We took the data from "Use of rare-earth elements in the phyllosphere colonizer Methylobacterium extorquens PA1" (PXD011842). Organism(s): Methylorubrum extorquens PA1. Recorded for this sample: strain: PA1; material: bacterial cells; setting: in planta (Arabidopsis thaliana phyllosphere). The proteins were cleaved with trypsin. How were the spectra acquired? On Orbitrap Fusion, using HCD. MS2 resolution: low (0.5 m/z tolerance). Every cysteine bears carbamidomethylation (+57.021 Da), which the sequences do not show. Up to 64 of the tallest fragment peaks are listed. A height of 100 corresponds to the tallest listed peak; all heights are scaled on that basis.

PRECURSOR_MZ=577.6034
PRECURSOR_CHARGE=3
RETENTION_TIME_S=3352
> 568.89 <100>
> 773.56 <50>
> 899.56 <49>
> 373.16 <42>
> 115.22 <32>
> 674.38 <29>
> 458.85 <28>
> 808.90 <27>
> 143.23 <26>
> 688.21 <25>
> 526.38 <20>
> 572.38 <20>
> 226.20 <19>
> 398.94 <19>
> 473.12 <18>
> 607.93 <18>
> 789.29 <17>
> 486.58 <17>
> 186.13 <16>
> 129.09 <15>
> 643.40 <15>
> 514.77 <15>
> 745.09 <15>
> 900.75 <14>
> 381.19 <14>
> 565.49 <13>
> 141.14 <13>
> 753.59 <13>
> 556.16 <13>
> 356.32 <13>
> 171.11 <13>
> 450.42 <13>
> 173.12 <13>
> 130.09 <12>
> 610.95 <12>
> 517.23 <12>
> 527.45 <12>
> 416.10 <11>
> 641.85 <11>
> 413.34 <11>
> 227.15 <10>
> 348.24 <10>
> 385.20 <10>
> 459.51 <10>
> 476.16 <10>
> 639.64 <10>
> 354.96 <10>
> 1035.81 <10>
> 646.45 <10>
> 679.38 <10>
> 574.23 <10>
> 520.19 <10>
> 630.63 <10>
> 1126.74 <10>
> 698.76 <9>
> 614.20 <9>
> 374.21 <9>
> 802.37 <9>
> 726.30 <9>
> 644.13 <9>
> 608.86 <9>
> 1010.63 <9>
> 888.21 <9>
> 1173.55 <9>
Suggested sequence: [Carbamyl]-AAGNCWEPKPGFPEK (prob. 0.85); none of these (prob. 0.15)
Formula: C77H111N21O23S; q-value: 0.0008
Assignments: 115.22: b1, 129.09: y1-H2O, 186.13: b2, 373.16: y3, 374.21: y3 iso1, 450.42: y8++, 514.77: y9++, 517.23: b5, 520.19: y4 or b9-H2O++, 568.89: b10-H2O++, 607.93: y10++, 674.38: y6, 688.21: y11++, 745.09: y12++, 773.56: y13++, 808.90: y14++, 899.56: y8, 900.75: y8 iso1